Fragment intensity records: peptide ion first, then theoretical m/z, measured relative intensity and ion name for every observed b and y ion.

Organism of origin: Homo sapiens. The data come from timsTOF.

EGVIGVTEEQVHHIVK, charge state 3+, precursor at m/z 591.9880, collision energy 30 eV
246.181 [9] y2 | 286.140 [14] b3
359.265 [9] y3 | 399.224 [12] b4
430.759 [7] y7++ | 456.245 [10] b5
496.324 [13] y4 | 555.314 [13] b6
559.801 [14] y9++ | 610.325 [51] y10++
633.383 [16] y5 | 659.859 [37] y11++
688.370 [100] y12++ | 708.349 [11] b13++
732.452 [9] y6 | 744.912 [19] y13++
794.446 [11] y14++ | 822.957 [7] y15++
860.510 [9] y7 | 989.553 [7] y8
1118.595 [8] y9 | 1219.643 [4] y10

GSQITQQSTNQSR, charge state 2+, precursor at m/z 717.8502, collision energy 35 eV
262.151 [13] y2 | 273.119 [44] b3
386.203 [20] b4 | 390.210 [11] y3
487.251 [63] b5 | 504.252 [35] y4
605.300 [46] y5 | 615.310 [25] b6
692.332 [50] y6 | 743.368 [17] b7
820.391 [75] y7 | 830.400 [31] b8
931.448 [21] b9 | 948.449 [100] y8
1045.491 [13] b10 | 1049.497 [32] y9
1162.581 [23] y10 | 1173.549 [6] b11
1260.582 [11] b12 | 1290.640 [11] y11

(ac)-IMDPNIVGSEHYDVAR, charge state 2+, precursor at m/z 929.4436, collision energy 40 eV
402.169 [49] b3 | 460.251 [75] y4
499.222 [66] b4 | 613.265 [39] b5
623.315 [59] y5 | 726.349 [62] b6
760.374 [21] y6 | 825.417 [46] b7
889.416 [100] y7 | 1033.470 [43] y9
1132.538 [24] y10 | 1235.573 [57] b11
1245.622 [58] y11 | 1456.718 [32] y13
1513.663 [54] b13

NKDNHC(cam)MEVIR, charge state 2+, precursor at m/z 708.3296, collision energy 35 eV
288.203 [67] y2 | 358.172 [29] b3
472.215 [60] b4 | 609.274 [45] b5
647.354 [100] y5 | 769.305 [71] b6
807.385 [87] y6 | 944.444 [54] y7
1029.388 [60] b8 | 1058.487 [44] y8
1128.456 [67] b9 | 1173.514 [32] y9
1241.540 [46] b10

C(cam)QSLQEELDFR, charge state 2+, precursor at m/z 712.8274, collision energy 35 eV
289.096 [85] b2 | 322.187 [76] y2
376.129 [70] b3 | 437.214 [47] y3
489.213 [32] b4 | 550.298 [44] y4
617.271 [61] b5 | 679.341 [55] y5
746.314 [22] b6 | 808.384 [94] y6
875.356 [30] b7 | 936.442 [100] y7
988.440 [26] b8 | 1049.526 [32] y8
1103.467 [22] b9 | 1136.558 [68] y9
1250.536 [33] b10 | 1264.617 [22] y10

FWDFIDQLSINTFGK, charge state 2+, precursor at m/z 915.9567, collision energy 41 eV
204.134 [71] y2 | 334.155 [100] b2
351.203 [52] y3 | 449.182 [39] b3
452.250 [50] y4 | 566.293 [96] y5
596.250 [67] b4 | 679.377 [32] y6
709.334 [29] b5 | 766.409 [55] y7
824.361 [37] b6 | 879.493 [85] y8
952.420 [44] b7 | 1007.552 [33] y9
1065.504 [31] b8 | 1122.579 [56] y10
1152.536 [48] b9 | 1235.663 [35] y11
1265.620 [67] b10 | 1382.731 [28] y12

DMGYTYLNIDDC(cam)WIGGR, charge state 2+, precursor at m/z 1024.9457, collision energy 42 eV
247.075 [31] b2 | 289.162 [35] y3
304.096 [39] b3 | 402.246 [33] y4
467.159 [25] b4 | 568.207 [39] b5
588.325 [10] y5 | 731.271 [48] b6
748.356 [17] y6 | 844.355 [38] b7
863.383 [11] y7 | 958.398 [12] b8
978.410 [61] y8 | 1071.482 [17] b9
1091.494 [26] y9 | 1186.509 [11] b10
1205.537 [100] y10 | 1301.535 [9] b11
1318.621 [20] y11 | 1481.684 [10] y12
1582.732 [15] y13 | 1647.645 [9] b13

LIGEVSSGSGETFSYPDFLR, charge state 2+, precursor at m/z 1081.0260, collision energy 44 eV
227.175 [11] b2 | 284.197 [10] b3
288.203 [6] y2 | 413.239 [12] b4
435.271 [8] y3 | 512.308 [38] b5
550.298 [4] y4 | 599.340 [19] b6
647.351 [100] y5 | 686.372 [24] b7
743.393 [17] b8 | 810.414 [28] y6
830.425 [10] b9 | 887.447 [8] b10
897.446 [13] y7 | 1016.490 [16] b11
1044.515 [18] y8 | 1117.537 [10] b12
1145.563 [26] y9 | 1264.606 [12] b13
1274.605 [5] y10 | 1331.627 [11] y11
1351.638 [13] b14 | 1418.659 [11] y12
1475.680 [11] y13 | 1514.701 [6] b15
1562.712 [7] y14 | 1649.744 [12] y15

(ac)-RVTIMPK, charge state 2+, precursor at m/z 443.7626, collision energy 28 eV
244.166 [37] y2 | 375.206 [22] y3
399.235 [34] b3 | 488.290 [28] y4
512.319 [88] b4 | 589.338 [14] y5
643.360 [100] b5 | 688.406 [17] y6